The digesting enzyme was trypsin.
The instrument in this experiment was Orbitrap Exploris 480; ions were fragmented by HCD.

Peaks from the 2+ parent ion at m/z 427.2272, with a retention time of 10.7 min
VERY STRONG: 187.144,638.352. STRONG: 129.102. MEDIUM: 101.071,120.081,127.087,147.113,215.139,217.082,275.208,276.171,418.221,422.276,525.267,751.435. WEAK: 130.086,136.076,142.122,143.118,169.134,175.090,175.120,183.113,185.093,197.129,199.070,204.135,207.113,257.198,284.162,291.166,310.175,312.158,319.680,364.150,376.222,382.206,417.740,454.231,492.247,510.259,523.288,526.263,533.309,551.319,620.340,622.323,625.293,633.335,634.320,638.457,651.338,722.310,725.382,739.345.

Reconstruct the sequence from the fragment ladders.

Precursor record: m/z 427.2272 | charge 2+ | neutral mass 852.440 Da.

With water plus a proton (19.018) as the starting point, the y ladder from the C-terminus reads:
y1 147.113: +128.095 = K
y2 204.135: +57.022 = G
y3 291.166: +87.031 = S
y4 454.231: +163.065 = Y
y5 525.267: +71.036 = A
y6 638.352: +113.085 = L/I
y7 725.382: +87.030 = S
End of the y ladder to MH+: 128.07 = Q

The peptide QSIAYSGK is the match, with a theoretical mass of 852.434 Da. The steps do not tell L from I, so the letters chosen there are not shown by the ladders.

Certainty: almost certain, 99%
Matched peaks:
a1: 101.07
y1-H2O: 129.10
y1-NH3: 130.09
Imm-Y: 136.08
y1: 147.11
b2-NH3: 199.07
y2: 204.14
y3: 291.17
b3-NH3: 312.16
y6(2+): 319.68
b4-H2O: 382.21
p-H2O(2+): 418.22
y4: 454.23
y5: 525.27
y6-H2O: 620.34
y6: 638.35
y7: 725.38